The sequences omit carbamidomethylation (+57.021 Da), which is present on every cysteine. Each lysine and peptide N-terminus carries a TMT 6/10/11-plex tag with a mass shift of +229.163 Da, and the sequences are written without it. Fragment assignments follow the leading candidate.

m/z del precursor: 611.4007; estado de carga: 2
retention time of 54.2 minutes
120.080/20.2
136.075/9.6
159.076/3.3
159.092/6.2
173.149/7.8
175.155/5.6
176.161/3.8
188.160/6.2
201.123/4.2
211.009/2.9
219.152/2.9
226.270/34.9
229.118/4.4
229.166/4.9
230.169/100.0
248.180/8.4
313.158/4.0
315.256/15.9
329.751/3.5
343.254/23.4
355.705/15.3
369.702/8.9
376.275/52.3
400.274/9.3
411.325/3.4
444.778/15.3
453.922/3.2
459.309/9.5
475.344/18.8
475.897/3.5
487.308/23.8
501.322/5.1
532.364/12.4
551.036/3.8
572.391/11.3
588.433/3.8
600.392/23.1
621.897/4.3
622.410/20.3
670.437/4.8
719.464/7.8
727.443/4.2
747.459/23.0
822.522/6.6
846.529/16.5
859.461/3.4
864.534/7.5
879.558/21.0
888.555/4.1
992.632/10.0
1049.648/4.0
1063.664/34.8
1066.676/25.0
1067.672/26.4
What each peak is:
mz,ion
120.080,F immonium
230.169,tag ion
315.256,a1
343.254,b1
376.275,y1
400.274,b2
459.309,a3
475.344,y2
487.308,b3
600.392,b4
622.410,y3
719.464,a5
747.459,b5
822.522,y5
846.529,b6
879.558,y6
Shortlist:
- LGSLFVK	98%
Mods: only the fixed ones | Explained intensity: 54% | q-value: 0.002 | Precursor neutral mass: 1220.787 Da | Order not fixed by the main ion series: none

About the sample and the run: The biological source of the sample is Homo sapiens. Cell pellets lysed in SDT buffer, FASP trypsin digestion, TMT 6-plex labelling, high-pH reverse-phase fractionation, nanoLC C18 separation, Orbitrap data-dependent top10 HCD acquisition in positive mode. Conditions of this sample: strain: SaOS-2; material: osteosarcoma cells; tmt mix: MST4 overexpression and empty vector control, three replicates each. Peptides were generated by digestion with trypsin. Measured on Orbitrap Fusion (HCD).